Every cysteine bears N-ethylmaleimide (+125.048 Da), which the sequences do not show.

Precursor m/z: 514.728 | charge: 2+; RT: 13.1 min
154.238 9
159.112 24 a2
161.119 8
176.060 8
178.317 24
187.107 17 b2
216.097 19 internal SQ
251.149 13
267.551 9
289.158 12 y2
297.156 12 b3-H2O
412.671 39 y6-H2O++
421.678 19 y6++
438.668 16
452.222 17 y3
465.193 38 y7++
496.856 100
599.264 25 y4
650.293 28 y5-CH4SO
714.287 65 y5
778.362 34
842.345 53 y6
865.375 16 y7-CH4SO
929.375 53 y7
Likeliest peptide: VSQDM(ox)YNR, probability 0.99
PTMs: oxidation on M5; Elemental formula: C41H65N13O16S; Theoretical neutral mass: 1027.4393 Da; Cleavages seen: 6 of 7; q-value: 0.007; Precursor neutral mass: 1027.441 Da; Stretches of unproven order: N7-R8

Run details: Organisms in this study: Yarrowia lipolytica and Rhodotorula toruloides. Experimental condition: strain: IFO0880; material: cells; method: label-free data-dependent acquisition, Orbitrap Fusion Lumos. Cleavage enzyme: trypsin. Fragmentation mode: HCD.